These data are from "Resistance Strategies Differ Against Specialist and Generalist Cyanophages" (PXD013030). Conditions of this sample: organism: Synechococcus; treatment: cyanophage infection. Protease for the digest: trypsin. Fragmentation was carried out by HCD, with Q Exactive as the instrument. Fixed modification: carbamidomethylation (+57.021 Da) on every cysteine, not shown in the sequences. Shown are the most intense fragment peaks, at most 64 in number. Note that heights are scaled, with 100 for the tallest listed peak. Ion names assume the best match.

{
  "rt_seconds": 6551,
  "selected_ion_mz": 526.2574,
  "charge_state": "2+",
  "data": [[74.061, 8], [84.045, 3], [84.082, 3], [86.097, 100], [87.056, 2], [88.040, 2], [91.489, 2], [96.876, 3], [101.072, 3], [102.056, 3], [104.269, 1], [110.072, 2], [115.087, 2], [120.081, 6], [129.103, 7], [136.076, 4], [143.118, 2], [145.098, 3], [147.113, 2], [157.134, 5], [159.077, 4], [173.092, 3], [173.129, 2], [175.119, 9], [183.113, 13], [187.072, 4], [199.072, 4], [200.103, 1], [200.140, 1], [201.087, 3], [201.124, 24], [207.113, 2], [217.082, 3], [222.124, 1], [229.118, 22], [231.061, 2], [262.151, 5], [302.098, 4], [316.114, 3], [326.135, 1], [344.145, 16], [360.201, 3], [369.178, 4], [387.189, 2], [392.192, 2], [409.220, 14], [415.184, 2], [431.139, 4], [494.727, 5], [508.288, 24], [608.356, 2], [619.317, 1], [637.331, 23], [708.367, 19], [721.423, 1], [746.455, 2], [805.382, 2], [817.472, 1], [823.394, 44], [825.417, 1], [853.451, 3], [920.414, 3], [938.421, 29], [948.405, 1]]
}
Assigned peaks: [(86.097, "imm. L/I"), (823.394, "y7"), (938.421, "y8"), (508.288, "y4"), (201.124, "a2"), (637.331, "y5"), (229.118, "b2"), (708.367, "y6"), (344.145, "b3"), (409.220, "y3"), (175.119, "y1"), (120.081, "imm. F"), (262.151, "y2"), (187.072, "int. DA"), (159.077, "int. DA-CO"), (302.098, "int. DDA"), (431.139, "int. DDAE"), (84.045, "imm. E-H2O"), (201.087, "int. AE"), (920.414, "y8-H2O"), (316.114, "int. DAE"), (102.056, "imm. E"), (173.092, "int. AE-CO"), (231.061, "int. DD"), (392.192, "y3-NH3"), (415.184, "b4"), (805.382, "y7-H2O"), (88.040, "imm. D"), (387.189, "a4"), (326.135, "b3-H2O"), (619.317, "y5-H2O")]
Possible sequences:
* LDDAEVFSR (prob. 99%)
Modified residues: none; Precursor error: +2.0 ppm; Intensity explained: 79%; Bonds covered: 8 of 8; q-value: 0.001